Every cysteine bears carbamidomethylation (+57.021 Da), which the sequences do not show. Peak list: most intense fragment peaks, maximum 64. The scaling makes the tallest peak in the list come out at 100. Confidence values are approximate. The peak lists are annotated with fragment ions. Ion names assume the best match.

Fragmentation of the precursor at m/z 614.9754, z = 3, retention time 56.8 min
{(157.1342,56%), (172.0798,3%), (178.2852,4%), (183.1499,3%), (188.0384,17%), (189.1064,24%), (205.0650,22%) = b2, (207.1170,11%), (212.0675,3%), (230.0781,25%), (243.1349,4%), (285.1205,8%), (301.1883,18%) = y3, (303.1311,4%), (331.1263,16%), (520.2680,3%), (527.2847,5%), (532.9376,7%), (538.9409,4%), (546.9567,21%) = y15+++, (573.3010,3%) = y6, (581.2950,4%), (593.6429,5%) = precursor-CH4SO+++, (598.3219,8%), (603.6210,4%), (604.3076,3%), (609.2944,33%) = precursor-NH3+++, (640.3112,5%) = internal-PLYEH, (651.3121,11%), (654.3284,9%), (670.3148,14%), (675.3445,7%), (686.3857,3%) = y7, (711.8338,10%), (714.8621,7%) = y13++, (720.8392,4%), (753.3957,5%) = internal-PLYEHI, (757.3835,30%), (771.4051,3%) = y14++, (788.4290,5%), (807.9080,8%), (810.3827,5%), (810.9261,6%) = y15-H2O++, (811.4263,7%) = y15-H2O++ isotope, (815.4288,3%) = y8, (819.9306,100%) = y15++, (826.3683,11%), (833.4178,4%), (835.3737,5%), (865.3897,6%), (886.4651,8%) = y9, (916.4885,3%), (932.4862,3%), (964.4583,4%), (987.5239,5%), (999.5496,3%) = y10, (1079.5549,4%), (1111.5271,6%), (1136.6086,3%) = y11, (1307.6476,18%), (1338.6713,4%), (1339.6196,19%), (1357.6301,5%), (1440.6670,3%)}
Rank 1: GM[+15.9949]PLYEHIAELNGTPGK
Confidence: 99%
Chemical formula: C81H127N21O26S; Mass error: +3.4 ppm; Organism: Escherichia coli; Precursor neutral mass: 1841.904 Da; Residues the ladder does not order: G1-M2, Y5-E6, N12-T14, P15-K17

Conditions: The sample derives from Escherichia coli. Sample details: fraction: peptide SEC fraction 10. Enzyme: trypsin. Fragment spectra were generated by HCD and measured on Orbitrap Fusion Lumos.